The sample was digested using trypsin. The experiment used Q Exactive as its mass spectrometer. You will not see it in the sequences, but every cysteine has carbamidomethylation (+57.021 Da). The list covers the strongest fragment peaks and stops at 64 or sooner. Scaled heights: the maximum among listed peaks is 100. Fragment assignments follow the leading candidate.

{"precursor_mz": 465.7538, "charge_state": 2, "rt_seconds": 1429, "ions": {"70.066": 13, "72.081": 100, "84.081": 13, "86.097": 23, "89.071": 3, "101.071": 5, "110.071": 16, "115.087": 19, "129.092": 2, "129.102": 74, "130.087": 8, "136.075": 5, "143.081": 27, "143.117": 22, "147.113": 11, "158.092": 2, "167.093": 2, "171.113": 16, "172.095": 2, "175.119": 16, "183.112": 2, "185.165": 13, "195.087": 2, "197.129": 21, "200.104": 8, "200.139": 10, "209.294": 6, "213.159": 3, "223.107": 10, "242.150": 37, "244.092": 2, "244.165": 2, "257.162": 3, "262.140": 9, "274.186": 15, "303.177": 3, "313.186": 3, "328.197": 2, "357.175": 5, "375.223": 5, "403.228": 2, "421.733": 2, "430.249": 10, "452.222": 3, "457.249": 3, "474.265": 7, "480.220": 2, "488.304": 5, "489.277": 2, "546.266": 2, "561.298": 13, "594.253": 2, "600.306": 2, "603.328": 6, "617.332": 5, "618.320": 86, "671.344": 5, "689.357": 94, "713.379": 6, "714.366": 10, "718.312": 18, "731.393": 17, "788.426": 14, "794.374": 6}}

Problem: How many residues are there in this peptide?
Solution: 10 residues.

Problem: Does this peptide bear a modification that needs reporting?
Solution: No, there is none to report.

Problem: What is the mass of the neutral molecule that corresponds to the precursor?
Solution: 929.493 Da, the result of (m/z minus 1.00728) times 2.

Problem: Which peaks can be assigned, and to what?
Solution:
- y1, 175.12
- y2, 274.19
- y3, 403.23
- y4, 474.27
- y5, 561.30
- y6, 618.32
- y7, 689.36
- y8, 788.43
- b2, 143.08
- b3, 242.15
- b4, 313.19
- y1-17, 158.09
- y2-17, 257.16
- y6-18, 600.31
- y7-18, 671.34
- a2, 115.09
- internal-AV-28, 143.12
- internal-AV, 171.11
- V immonium, 72.08

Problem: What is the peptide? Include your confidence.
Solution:
  AAVAGSAEVR (0.99)
Probable second peptide in the scan: AKQDILDK (2+), giving y1 147.11, b2 200.14, y2 262.14, b3 328.20, y3 375.22, y4 488.30, y6 731.39